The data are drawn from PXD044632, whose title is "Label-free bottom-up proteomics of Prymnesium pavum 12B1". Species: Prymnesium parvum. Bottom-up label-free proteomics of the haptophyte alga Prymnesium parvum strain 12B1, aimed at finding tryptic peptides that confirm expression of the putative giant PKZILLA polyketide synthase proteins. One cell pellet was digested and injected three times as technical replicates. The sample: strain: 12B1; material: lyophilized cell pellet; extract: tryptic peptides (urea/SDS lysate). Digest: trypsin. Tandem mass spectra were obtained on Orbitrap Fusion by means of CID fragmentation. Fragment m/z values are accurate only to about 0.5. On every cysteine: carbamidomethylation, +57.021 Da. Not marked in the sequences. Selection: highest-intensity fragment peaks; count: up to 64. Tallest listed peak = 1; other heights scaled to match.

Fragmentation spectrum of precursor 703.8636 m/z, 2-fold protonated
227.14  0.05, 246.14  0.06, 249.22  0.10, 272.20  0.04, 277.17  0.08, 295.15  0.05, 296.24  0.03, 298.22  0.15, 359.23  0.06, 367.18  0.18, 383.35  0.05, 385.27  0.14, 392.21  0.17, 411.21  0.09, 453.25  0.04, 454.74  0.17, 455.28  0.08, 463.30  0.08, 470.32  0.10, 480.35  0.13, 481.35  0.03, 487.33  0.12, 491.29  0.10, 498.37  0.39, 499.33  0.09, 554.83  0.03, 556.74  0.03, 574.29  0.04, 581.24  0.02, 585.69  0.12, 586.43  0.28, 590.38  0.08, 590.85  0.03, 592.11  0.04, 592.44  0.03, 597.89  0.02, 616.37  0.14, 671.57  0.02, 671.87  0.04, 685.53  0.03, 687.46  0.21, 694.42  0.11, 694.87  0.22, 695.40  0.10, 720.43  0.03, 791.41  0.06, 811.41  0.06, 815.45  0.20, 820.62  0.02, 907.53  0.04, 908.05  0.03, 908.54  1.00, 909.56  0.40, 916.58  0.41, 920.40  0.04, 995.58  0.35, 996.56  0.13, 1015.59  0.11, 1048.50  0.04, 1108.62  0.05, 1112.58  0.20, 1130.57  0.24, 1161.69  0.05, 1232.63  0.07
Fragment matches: y2 246.14; y3 359.23; y4 487.33; y5 616.37; y6 687.46; y7 815.45; y8 916.58; y9 1015.59; y10 1130.57; b2 277.17; b3 392.21; b4 491.29; b5 592.44; b6 720.43; b7 791.41; b8 920.40; b9 1048.50; b10 1161.69; b11 1232.63; y4-NH3 470.32; y10-H2O 1112.58; b5-H2O 574.29; a2 249.22; a4 463.30; precursor-H2O^2 694.87
Call: YLDVTQAEQLAR (secure)
Elemental formula: C61H99N17O21 | Calculated mass: 1405.7201 Da | Intensity explained: 39% | Bonds covered: 10 of 11 | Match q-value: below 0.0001 | Taxon: Prymnesium parvum | Measured neutral mass: 1405.713 Da | Residues whose order the peaks leave open: Y1-L2